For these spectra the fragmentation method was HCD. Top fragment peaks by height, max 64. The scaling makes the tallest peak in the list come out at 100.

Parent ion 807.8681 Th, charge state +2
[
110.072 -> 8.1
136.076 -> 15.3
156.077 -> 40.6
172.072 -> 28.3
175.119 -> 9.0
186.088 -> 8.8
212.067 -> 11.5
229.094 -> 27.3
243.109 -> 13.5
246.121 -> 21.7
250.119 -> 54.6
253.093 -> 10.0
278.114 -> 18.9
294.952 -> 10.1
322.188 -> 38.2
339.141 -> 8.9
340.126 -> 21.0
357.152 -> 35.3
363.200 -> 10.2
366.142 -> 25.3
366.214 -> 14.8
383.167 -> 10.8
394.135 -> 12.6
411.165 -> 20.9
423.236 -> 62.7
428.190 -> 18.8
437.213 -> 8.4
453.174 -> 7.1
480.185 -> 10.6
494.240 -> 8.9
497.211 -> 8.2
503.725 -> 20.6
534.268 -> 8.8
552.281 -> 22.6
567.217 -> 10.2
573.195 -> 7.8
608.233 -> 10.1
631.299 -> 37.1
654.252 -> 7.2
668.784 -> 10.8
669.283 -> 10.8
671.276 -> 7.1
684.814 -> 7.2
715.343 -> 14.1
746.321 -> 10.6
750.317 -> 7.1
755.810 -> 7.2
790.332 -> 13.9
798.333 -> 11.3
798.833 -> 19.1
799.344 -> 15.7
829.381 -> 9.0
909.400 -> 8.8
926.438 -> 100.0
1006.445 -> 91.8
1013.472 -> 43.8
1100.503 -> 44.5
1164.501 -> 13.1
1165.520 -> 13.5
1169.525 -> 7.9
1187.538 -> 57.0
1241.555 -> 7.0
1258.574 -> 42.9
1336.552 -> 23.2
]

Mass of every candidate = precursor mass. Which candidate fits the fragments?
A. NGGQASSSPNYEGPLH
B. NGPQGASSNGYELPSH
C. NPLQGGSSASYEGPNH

NGGQASSSPNYEGPLH (A). In terms of matched b and y ions, the counts are 15 for A, 3 for B and 1 for C.

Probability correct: 0.90
Fragment ions: 926.44 (y8+); 423.24 (y4+); 1187.54 (y11+); 1100.50 (y10+); 1013.47 (y9+); 1258.57 (y12+); 156.08 (y1+); 357.15 (b4+); 172.07 (b2+); 229.09 (b3+); 552.28 (y5+); 340.13 (b4-NH3+); 411.17 (b5-NH3+); 428.19 (b5+); 799.34 (precursor-NH3++); 136.08 (imm. Y); 366.21 (y3+); 715.34 (y6+); 243.11 (int. GGQ); 212.07 (b3-NH3+); 829.38 (y7+); 339.14 (b4-H2O+); 534.27 (y5-H2O+); 186.09 (int. GQ); 497.21 (b6-H2O+); 110.07 (imm. H); 1169.53 (y11-H2O+); 684.81 (y13-H2O++); 671.28 (b8-H2O+); 1241.56 (y12-NH3+)
Apparently also in the isolation window: NYGDGTPYDHMTSR [z=2] - 175.12 (y1+); 278.11 (b2+); 363.20 (y3+); 494.24 (y4+); 608.23 (b6+); 631.30 (y5+); 746.32 (y6+); 1006.45 (y8+)